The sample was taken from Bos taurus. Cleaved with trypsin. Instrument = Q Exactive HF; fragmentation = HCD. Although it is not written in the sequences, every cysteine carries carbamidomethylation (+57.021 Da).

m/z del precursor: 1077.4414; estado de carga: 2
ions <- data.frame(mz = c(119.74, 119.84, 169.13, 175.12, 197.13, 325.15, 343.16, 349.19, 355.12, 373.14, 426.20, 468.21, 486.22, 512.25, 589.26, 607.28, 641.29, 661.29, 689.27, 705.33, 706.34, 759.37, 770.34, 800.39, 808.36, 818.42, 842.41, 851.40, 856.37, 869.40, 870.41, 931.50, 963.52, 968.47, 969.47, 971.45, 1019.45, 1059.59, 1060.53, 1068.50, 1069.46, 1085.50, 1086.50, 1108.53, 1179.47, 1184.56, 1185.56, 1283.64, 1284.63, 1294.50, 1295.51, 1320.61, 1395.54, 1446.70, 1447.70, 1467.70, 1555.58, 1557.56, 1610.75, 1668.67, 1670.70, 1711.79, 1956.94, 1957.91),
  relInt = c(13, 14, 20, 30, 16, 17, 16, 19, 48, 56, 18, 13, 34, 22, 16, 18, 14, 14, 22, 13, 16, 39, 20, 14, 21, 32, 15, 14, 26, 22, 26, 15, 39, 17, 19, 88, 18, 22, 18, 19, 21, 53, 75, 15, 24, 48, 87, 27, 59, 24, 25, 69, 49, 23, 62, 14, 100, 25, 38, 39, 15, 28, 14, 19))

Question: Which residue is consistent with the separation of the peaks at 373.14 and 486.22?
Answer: Between the peaks lies a gap of 113.08, matching leucine or isoleucine (L/I), for which the residue mass is 113.08.

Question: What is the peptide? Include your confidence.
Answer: EDQLLCTDCYSQEYSSR, probability 99%

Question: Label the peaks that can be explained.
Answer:
y1	175.12
y3	349.19
b3-H2O	355.12
b3	373.14
b4-H2O	468.21
b4	486.22
y4	512.25
y5	641.29
y11-H2O 2+	689.27
y7	856.37
y8	1019.45
y9	1179.47
y10	1294.50
y10 iso1	1295.51
y11	1395.54
y12	1555.58
y13	1668.67

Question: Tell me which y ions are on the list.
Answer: y1, y3, y4, y5, y7, y8, y9, y10, y11, y12 and y13.

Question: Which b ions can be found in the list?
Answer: b3 and b4.

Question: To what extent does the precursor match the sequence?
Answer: The error is +0.2 ppm, given a calculated m/z of 1077.4412.

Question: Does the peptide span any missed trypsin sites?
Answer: No missed sites.